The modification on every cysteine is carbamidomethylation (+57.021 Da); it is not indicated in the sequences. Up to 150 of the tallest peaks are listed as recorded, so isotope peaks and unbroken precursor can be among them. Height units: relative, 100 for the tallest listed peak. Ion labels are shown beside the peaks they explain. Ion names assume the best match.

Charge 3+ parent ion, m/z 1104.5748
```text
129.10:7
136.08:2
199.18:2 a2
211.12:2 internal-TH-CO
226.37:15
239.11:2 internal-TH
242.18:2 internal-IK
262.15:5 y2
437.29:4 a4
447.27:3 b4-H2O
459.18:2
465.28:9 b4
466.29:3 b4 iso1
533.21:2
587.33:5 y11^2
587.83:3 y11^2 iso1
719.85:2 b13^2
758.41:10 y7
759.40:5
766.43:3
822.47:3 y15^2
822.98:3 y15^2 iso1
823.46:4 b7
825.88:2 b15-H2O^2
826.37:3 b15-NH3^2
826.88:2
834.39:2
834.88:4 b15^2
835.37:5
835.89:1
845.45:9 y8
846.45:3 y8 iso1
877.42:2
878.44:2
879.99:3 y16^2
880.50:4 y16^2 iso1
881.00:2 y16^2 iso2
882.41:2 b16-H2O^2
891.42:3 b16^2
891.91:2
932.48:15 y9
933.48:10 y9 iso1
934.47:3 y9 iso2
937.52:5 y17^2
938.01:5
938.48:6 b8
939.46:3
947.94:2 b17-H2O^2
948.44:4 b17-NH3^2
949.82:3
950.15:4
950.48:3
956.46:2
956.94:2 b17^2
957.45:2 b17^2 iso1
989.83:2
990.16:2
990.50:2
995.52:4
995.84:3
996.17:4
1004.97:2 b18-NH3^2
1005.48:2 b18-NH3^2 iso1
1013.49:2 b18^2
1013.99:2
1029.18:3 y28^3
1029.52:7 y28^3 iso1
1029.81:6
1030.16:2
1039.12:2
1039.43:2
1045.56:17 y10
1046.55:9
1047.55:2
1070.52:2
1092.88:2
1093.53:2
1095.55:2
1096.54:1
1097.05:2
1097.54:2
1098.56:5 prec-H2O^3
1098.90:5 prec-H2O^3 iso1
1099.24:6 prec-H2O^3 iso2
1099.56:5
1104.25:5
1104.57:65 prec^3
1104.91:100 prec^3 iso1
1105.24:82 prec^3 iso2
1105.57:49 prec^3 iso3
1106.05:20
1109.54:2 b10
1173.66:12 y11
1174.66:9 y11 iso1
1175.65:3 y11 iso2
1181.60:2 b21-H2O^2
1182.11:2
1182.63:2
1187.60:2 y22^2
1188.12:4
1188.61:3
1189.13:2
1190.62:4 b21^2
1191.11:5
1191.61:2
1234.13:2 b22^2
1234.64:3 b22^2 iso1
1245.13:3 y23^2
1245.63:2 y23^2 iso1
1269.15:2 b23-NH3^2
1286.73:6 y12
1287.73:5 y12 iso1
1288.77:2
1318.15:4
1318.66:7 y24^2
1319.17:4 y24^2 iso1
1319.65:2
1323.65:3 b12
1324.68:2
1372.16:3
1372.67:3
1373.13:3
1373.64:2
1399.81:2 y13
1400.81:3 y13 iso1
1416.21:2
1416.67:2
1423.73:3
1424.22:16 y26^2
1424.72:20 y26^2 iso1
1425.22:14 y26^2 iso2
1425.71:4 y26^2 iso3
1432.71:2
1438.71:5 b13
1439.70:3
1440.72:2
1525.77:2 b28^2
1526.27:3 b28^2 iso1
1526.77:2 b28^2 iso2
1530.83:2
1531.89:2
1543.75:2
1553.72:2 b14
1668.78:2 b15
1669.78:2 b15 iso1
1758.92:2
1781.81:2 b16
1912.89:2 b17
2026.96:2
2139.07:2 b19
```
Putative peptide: IITHPNFN(deam)GNTLDN(deam)DIMLIKLSSPATLNSR, strong, 95%
Mods: deamidation on N8 and deamidation on N14
Theoretical neutral mass: 3310.6867 Da
Mass error: +4.8 ppm
Intensity explained: 75%
Cleavages seen: 19 of 29
From protein: Trypsin (P00761)
Organism: Sus scrofa

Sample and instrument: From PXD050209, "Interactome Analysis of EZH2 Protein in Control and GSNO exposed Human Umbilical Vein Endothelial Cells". Taxon: Homo sapiens. Sample conditions: strain: HUVEC; material: endothelial cell lysate; extract: EZH2 immunoprecipitate. For digestion, trypsin was used. Tandem mass spectra were obtained on Orbitrap Exploris 240 by means of HCD fragmentation.